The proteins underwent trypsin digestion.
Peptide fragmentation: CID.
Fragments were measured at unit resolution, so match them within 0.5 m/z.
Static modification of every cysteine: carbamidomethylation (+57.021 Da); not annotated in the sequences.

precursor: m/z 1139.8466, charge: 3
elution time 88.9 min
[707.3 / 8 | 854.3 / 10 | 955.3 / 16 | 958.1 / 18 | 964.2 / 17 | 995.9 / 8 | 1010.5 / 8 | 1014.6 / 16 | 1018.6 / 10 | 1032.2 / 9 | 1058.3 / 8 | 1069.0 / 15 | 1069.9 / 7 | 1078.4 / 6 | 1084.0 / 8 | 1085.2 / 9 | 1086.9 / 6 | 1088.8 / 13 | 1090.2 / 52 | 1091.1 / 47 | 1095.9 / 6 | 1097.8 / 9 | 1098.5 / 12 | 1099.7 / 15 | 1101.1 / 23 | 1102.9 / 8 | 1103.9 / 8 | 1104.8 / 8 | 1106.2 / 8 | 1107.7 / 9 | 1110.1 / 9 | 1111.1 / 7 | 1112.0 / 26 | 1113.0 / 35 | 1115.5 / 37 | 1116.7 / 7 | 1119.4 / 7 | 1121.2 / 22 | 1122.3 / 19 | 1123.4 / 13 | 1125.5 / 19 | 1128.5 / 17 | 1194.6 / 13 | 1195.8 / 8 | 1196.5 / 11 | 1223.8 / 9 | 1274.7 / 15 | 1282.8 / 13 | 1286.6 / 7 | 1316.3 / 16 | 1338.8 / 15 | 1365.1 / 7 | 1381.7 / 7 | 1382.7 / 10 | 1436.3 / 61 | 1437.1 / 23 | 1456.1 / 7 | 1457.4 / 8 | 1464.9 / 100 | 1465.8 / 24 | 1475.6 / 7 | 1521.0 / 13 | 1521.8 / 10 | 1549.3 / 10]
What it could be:
  WENPLM[Oxidation]GWTSTGDPYANVGEAGLTFDSAESAK - fairly confident
Mods: oxidation on M6 | Calculated mass: 3416.5143 Da | Precursor mass error: +1.1 ppm | Matched intensity: 17% | Bond coverage: 10 of 31 | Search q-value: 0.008 | Precursor neutral mass: 3416.518 Da
Labelled peaks:
m/z 707.3: y7
m/z 854.3: y8
m/z 955.3: y9
m/z 964.2: y19++
m/z 1018.6: b18++
m/z 1112.0: b20++
m/z 1125.5: y11
m/z 1194.6: y24++
m/z 1196.5: y12
m/z 1282.8: b24++
m/z 1316.3: y26++
m/z 1382.7: y14
m/z 1457.4: b27++